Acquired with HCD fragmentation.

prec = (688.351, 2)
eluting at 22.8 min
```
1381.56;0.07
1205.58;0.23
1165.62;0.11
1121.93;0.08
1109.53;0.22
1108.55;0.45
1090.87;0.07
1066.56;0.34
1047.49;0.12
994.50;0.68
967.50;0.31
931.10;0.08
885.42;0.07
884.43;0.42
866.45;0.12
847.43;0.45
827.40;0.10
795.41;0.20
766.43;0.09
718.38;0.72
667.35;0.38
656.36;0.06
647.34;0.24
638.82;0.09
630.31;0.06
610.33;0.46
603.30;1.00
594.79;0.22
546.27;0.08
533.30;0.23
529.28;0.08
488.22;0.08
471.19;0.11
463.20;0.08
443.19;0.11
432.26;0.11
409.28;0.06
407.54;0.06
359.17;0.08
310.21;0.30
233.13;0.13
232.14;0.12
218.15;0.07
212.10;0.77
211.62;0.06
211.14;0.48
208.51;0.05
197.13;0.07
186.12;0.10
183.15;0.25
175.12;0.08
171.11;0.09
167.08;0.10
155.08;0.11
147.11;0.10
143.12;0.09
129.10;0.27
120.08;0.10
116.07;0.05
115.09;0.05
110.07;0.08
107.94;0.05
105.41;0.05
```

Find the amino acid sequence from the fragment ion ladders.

Precursor record: m/z 688.351 | charge 2+ | neutral mass 1374.687 Da.

y ions, from the C-terminus, starting at water plus a proton (19.018):
y1 175.12: +156.10 = R
y2 232.14: +57.02 = G
y4 432.26: +200.12 = a gap (could be L/I + S, or T + V, in either order)
y5 533.30: +101.04 = T
y6 647.34: +114.04 = N
y7 718.38: +71.04 = A
y8 847.43: +129.05 = E
y9 994.50: +147.07 = F
y10 1108.55: +114.05 = N
y11 1205.58: +97.03 = P
The last y ion falls 170.11 short of MH+, which corresponds to a gap (could be A + V, or G + L/I, in either order)

Take a proton (1.007) as the start and read the b series from the N-terminus:
b2 171.11: +170.10 = a gap (could be A + V, or G + L/I, in either order)
b(n) 529.28: +358.17 = residues not identified by this step

Putting the steps together: [170.10 Da]PNFEANT[200.12 Da]GR. This is not a full sequence.

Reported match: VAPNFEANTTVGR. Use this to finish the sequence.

VA weighs 170.106, for the gap of 170.10.
TV weighs 200.116, for the gap of 200.12.
Its calculated mass is 1374.689 Da, and the precursor gives 1374.687.

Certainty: 99%
Identified fragments: immonium F (120.08) | a2 (143.12) | b2 (171.11) | y1 (175.12) | internal PN (212.10) | y2 (232.14) | internal PNF (359.17) | y4 (432.26) | internal PNFE (488.22) | b5 (529.28) | y5 (533.30) | y10-NH3 2+ (546.27) | y11-NH3 2+ (594.79) | y11 2+ (603.30) | y12 2+ (638.82) | y6 (647.34) | y7 (718.38) | y8 (847.43) | y9 (994.50) | y10 (1108.55) | y11 (1205.58)